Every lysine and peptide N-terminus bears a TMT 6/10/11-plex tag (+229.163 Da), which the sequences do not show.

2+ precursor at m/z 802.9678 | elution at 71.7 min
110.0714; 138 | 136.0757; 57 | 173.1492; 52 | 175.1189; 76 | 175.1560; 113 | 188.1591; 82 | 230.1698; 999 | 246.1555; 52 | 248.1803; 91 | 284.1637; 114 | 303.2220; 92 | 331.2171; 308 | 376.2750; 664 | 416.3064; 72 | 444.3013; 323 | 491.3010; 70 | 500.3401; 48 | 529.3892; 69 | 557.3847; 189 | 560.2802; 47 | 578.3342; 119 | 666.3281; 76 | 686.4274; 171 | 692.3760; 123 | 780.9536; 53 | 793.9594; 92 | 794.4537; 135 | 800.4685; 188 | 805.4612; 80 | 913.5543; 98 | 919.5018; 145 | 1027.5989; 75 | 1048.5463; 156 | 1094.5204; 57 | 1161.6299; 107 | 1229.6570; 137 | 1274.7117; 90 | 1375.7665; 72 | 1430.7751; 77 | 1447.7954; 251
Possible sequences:
* TLIENLNSDK 0.99
Molecular formula: C64[13C]8H123N15[15N]2O23
Calculated monoisotopic mass: 1603.9187 Da
Matched intensity: 76%
Bonds covered: 9 of 9
Protein match: Phosphoethanolamine N-methyltransferase (PMT, Q8IDQ9)
Location: 2-11
Precursor neutral mass: 1603.921 Da
Residues whose order the peaks leave open: none
Labelled peaks: 230.1698 cleaved tag, 303.2220 a1, 331.2171 b1, 376.2750 y1, 416.3064 a2, 444.3013 b2, 491.3010 y2, 529.3892 a3, 557.3847 b3, 578.3342 y3, 686.4274 b4, 692.3760 y4, 793.9594 precursor-H2O++, 794.4537 precursor-NH3++, 800.4685 b5, 805.4612 y5, 913.5543 b6, 919.5018 y6, 1027.5989 b7, 1048.5463 y7, 1161.6299 y8, 1229.6570 b9, 1274.7117 y9

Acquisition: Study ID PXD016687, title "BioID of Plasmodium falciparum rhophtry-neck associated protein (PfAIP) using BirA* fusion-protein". Taxonomy: Plasmodium falciparum. Protease for the digest: trypsin.